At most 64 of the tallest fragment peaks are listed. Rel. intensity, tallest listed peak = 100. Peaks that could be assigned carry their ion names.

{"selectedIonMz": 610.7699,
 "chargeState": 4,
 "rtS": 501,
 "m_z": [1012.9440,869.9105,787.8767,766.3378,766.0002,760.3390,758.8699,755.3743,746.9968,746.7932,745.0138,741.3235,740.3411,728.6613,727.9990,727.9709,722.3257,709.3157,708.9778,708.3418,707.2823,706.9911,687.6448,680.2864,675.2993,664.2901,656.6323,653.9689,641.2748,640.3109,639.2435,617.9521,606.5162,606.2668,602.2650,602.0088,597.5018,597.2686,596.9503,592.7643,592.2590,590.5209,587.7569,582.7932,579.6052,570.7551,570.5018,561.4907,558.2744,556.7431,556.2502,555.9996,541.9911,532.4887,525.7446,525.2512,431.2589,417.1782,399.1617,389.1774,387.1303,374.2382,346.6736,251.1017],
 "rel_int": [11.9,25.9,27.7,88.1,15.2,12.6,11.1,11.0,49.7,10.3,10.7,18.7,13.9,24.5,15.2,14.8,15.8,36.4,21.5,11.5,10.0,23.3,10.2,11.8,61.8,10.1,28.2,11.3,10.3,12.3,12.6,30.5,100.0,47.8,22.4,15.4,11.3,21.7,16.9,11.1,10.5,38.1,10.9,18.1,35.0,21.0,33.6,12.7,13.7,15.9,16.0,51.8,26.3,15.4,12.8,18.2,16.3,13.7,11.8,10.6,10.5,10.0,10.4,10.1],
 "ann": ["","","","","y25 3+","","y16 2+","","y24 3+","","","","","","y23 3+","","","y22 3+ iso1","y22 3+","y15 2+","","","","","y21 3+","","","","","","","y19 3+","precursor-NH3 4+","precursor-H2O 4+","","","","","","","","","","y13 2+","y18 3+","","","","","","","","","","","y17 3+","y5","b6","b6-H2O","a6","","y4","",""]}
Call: GSGGGTGDDYGTHNTRGGGGM[Oxidation]TGAVGK, probability 0.99
PTMs: oxidation on M21
Elemental formula: C95H150N34O40S
Calculated mass: 2439.0469 Da
Intensity explained: 39%
Backbone bonds with an ion: 13 of 26
From protein: Dehydrin DHN3 (DHN, A0A1S2Z0P8)
Residues: 77-103
Observed mass: 2439.050 Da

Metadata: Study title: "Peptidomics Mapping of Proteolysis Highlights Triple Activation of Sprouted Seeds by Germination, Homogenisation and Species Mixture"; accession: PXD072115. The data come from timsTOF Pro.